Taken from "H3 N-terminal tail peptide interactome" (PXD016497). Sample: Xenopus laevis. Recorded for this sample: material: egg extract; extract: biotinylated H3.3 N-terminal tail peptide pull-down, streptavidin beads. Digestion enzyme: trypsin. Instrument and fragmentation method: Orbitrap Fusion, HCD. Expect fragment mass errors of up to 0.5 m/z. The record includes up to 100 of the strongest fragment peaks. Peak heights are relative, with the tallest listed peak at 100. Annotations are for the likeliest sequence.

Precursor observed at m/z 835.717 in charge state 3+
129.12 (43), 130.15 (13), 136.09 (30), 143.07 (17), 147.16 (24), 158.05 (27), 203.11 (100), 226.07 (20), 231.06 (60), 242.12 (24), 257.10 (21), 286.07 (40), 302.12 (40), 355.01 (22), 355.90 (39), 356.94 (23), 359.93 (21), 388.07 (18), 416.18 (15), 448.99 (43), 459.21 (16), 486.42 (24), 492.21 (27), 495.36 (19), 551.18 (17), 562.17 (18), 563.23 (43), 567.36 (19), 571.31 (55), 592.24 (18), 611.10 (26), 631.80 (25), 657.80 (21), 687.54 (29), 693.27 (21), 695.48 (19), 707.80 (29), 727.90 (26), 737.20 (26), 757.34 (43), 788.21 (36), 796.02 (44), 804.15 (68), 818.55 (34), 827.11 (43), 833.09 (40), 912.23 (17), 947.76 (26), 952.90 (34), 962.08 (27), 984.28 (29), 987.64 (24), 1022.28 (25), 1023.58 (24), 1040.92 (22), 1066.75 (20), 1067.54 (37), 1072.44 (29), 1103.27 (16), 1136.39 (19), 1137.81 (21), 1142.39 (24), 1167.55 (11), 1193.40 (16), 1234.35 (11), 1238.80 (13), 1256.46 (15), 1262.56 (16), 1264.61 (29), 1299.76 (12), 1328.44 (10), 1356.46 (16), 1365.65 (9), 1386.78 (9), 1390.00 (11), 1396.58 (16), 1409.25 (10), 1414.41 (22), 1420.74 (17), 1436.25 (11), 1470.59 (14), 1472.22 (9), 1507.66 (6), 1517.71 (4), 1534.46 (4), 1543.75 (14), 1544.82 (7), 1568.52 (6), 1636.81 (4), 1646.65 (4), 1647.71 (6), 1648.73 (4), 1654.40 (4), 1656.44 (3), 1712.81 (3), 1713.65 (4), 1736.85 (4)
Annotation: y1 +K = 147.16 | y4 +SEE = 492.21 | y5 +A = 563.23 | y7 +GH = 757.34 | y11 = 1142.39 | y12 +N = 1256.46 | y14^2+ +SA = 707.80 | y15 +E = 1543.75 | y16 +C = 1646.65 | b2 +MV = 231.06 | b3 +A = 302.12 | y1-H2O = 129.12 | y14-H2O = 1396.58 | a2 = 203.11 | a5 = 416.18 | y15 iso1 = 1544.82
Hits: {"MVAAATSNLCESANASVQGHASEEK": "99%"}
Matched intensity: 23% | Bond coverage: 11 of 24 | Neutral mass: 2504.129 Da | Order not fixed by the main ion series: M1-V2, A4-L9, S12-A13, A15-Q18, G19-H20, S22-E24